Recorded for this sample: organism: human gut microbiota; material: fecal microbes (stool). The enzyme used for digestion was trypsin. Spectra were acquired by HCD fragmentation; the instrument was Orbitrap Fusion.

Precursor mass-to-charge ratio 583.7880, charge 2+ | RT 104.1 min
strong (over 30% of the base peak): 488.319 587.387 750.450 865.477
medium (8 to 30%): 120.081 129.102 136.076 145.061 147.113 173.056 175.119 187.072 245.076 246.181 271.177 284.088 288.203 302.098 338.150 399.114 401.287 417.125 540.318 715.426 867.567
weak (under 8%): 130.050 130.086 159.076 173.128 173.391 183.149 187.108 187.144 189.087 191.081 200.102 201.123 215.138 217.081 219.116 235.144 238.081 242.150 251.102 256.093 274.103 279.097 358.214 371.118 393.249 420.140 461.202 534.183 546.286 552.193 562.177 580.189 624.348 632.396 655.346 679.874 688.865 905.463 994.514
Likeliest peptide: DGEDYVSIIR
Probability: 99%
Other possibilities: nothing close
Modifications: none
Formula: C50H79N13O19
Calculated mass: 1165.5615 Da
Mass error: -0.1 ppm
Backbone bonds with an ion: 8 of 9
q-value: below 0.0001
Annotation: 136.076 is Y immonium, 145.061 is a2, 159.076 is GE-CO internal, 173.056 is b2, 173.128 is SI-CO internal, 175.119 is y1, 187.072 is GE internal, 187.108 is VS internal, 201.123 is SI internal, 217.081 is ED-CO internal, 245.076 is ED internal, 251.102 is DY-CO internal, 271.177 is y2-NH3, 274.103 is a3, 279.097 is DY internal, 284.088 is b3-H2O, 288.203 is y2, 302.098 is b3, 399.114 is b4-H2O, 401.287 is y3, 417.125 is b4, 488.319 is y4, 552.193 is a5, 562.177 is b5-H2O, 580.189 is b5, 587.387 is y5, 750.450 is y6, 865.477 is y7, 994.514 is y8